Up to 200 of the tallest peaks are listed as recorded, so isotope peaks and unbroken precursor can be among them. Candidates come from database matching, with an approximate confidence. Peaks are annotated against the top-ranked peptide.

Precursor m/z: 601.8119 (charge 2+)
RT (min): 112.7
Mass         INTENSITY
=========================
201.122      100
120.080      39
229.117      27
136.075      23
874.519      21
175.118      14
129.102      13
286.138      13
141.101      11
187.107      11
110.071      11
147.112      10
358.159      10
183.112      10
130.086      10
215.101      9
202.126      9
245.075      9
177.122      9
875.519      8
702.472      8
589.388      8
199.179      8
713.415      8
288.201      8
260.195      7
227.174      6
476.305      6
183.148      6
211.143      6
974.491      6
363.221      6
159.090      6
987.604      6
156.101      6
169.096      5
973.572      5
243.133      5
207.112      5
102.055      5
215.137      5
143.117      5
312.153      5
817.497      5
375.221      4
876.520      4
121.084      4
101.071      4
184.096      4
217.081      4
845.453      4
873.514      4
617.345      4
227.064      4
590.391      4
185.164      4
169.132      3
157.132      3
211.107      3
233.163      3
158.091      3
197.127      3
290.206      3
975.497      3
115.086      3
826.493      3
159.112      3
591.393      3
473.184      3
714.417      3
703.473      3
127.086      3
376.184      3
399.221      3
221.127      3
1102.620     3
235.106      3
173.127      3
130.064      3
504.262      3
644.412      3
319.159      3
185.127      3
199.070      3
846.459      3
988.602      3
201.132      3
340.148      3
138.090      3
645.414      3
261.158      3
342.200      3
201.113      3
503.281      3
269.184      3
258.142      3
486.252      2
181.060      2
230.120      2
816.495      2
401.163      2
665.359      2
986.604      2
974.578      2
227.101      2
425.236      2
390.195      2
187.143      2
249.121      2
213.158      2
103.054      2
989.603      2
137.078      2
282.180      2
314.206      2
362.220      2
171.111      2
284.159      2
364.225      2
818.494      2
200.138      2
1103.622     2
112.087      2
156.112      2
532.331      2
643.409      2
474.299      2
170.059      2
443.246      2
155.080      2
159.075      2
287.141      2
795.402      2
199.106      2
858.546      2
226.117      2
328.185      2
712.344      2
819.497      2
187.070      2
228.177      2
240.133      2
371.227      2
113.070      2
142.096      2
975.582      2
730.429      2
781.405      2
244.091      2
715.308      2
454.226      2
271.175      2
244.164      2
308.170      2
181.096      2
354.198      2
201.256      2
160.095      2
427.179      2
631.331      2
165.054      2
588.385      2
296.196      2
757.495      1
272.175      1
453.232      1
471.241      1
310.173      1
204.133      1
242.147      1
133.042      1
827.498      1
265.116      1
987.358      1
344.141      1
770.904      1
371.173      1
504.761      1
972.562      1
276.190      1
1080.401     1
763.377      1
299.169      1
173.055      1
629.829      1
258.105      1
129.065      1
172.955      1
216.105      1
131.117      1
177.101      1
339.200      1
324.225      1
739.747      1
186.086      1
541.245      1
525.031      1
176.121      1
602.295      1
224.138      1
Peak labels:
147.11 → y1 +K
260.20 → y2 +I
375.22 → y3 +D
504.26 → y4 +E
617.35 → y5 +L
730.43 → y6 +L
845.45 → y7 +D
974.49 → y8 +E
229.12 → b2 +DL
358.16 → b3 +E
473.18 → b4 +D
129.10 → y1-H2O
130.09 → y1-NH3
486.25 → y4-H2O
211.11 → b2-H2O
340.15 → b3-H2O
201.12 → a2
342.20 → internal DLL
471.24 → internal LEDL
102.06 → imm(E)
202.13 → a2 13C
230.12 → b2 13C
846.46 → y7 13C
975.50 → y8 13C
Peptide matches:
* DLEDLLEDIK, 0.99
Modified residues: none
Elemental formula: C52H87N11O21
Calculated mass: 1201.6078 Da
Explained intensity: 28%
Organism: Brugia malayi
Measured neutral mass: 1201.609 Da

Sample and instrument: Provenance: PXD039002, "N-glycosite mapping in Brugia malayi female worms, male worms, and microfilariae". Source organism: Brugia malayi. The sample: material: microfilariae; time: microfilariae; treatment: PNGase F deglycosylation in 18O water; extract: total tryptic peptides (no enrichment). Protease for the digest: trypsin. Mass spectrometer: Q Exactive. Fragmentation method: HCD.